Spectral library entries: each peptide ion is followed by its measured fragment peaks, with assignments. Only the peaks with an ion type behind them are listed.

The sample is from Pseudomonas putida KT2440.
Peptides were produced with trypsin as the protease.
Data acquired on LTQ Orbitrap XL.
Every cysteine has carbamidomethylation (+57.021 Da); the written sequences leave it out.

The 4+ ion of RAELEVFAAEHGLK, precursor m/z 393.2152
110.071 17 imm H
120.081 999 imm F
147.113 20 y1
191.117 183 internal FA-28
219.114 71 internal FA
327.682 46 y6(2+)
329.192 63 a3
357.187 460 b3
363.201 153 y7(2+)
436.735 128 y8(2+)
442.277 50 a4
454.277 98 y4
470.273 339 b4
571.319 71 a5
583.322 40 y5
599.314 442 b5
654.355 279 y6
725.390 239 y7
Probability correct: 99%